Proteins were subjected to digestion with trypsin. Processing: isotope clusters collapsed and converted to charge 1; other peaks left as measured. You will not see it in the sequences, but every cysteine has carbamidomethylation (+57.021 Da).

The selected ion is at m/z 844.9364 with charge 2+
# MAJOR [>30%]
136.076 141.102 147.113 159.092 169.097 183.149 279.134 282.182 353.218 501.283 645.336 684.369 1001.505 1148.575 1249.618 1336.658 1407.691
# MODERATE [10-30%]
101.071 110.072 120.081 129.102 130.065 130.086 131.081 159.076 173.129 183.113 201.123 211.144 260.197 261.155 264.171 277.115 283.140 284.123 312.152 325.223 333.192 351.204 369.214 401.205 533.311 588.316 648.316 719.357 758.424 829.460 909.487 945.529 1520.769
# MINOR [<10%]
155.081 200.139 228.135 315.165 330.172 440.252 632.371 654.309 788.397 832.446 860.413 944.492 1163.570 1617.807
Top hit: APLASTFGDAIGSPAWK - 99%
Calculated mass: 1687.8570 Da; Bond coverage: 14 of 16; Observed mass: 1687.858 Da; Residues the ladder does not order: A1-P2, P14-A15
Identified fragments: 147.11 (y1) | 333.19 (y2) | 501.28 (y4) | 588.32 (y5) | 645.34 (y6) | 758.42 (y7) | 829.46 (y8) | 944.49 (y9) | 1001.51 (y10) | 1148.58 (y11) | 1249.62 (y12) | 1336.66 (y13) | 1407.69 (y14) | 1520.77 (y15) | 169.10 (b2) | 282.18 (b3) | 353.22 (b4) | 440.25 (b5) | 860.41 (b9) | 129.10 (y1-H2O) | 130.09 (y1-NH3) | 264.17 (b3-H2O) | 141.10 (a2) | 325.22 (a4) | 131.08 (AS-CO internal) | 159.08 (AS internal) | 183.15 (PL-CO internal) | 211.14 (PL internal) | 369.21 (PLAS internal) | 120.08 (imm F) | 159.09 (imm W)